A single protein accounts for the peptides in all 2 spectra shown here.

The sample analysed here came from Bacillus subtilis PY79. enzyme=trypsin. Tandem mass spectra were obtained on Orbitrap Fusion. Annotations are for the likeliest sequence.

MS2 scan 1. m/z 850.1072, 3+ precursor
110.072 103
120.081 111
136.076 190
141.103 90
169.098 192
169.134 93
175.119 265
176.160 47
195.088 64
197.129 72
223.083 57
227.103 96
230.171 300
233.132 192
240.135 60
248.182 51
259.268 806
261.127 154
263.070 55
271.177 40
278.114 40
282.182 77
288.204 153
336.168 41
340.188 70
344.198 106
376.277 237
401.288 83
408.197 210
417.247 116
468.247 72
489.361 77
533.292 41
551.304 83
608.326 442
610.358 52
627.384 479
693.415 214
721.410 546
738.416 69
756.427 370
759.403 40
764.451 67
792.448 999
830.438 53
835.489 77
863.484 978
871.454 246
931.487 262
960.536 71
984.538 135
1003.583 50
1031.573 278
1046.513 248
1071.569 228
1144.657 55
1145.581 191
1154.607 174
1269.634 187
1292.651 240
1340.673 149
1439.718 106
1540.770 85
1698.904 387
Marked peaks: {"792.448": "b6", "863.484": "b7", "721.410": "b5", "627.384": "y5", "608.326": "b4", "756.427": "y6", "230.171": "intact tag", "1031.573": "b9", "175.119": "y1", "871.454": "y7", "1071.569": "y9", "693.415": "a5", "169.098": "int(AP)", "136.076": "imm Y", "1269.634": "y11-CH4SO", "1154.607": "y10-CH4SO", "288.204": "y2", "1340.673": "y12-CH4SO", "984.538": "y8", "227.103": "int(EP)", "141.103": "int(AP-CO)", "551.304": "b3", "401.288": "y3", "835.489": "a7", "282.182": "int(PAL)", "468.247": "int(PALAD)", "960.536": "b8", "340.188": "int(PEI)", "738.416": "y6-H2O", "764.451": "a6", "240.135": "int(AAP)", "1144.657": "b10", "263.070": "int(DM[Oxidation])", "610.358": "y5-NH3", "1003.583": "a9", "533.292": "b3-H2O", "278.114": "int(GYG)", "271.177": "y2-NH3"}
Proposed sequence: [TMT6plex]-TGYGIAAPALADM[Oxidation]SLDEPEIIR
Est. probability: 99%

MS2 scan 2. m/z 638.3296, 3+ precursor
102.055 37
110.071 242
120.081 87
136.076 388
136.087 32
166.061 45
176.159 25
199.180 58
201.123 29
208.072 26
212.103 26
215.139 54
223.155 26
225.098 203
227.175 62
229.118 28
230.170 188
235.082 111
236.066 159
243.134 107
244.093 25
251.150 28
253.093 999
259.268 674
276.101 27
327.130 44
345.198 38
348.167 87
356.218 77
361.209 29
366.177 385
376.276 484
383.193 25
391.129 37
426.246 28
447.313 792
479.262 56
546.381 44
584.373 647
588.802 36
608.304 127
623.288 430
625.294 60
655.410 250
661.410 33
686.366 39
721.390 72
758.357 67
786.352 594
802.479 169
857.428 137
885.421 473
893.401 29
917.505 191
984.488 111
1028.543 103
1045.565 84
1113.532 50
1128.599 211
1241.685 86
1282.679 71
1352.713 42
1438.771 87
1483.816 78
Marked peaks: {"253.093": "b2", "447.313": "y2", "584.373": "y3", "376.276": "y1", "366.177": "b3", "655.410": "y4", "110.071": "imm H", "1128.599": "y8-CH4SO", "225.098": "a2", "917.505": "y6", "230.170": "intact tag", "802.479": "y5", "608.304": "b5", "235.082": "b2-H2O", "243.134": "int(LE)", "1028.543": "y7-NH3", "120.081": "imm F", "348.167": "b3-H2O", "1241.685": "y9-CH4SO", "1045.565": "y7", "1483.816": "y11-CH4SO", "356.218": "int(LLE)", "721.390": "b6", "227.175": "int(LL)", "199.180": "int(LL-CO)", "479.262": "b4", "215.139": "int(LE-CO)", "102.055": "imm E", "391.129": "int(M[Oxidation]QD)", "251.150": "int(HL)", "276.101": "int(M[Oxidation]Q)", "223.155": "int(HL-CO)", "244.093": "int(QD)"}
Proposed sequence: DHLLELM[Oxidation]QDFAHAK[TMT6plex]
Est. probability: 99%

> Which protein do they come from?
Stage IV sporulation protein A (spoIVA, P35149).

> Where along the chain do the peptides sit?
DHLLELMQDFAHAK (334-347), TGYGIAAPALADMSLDEPEIIR (363-384).

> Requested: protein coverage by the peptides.
36 of 492 residues (7%).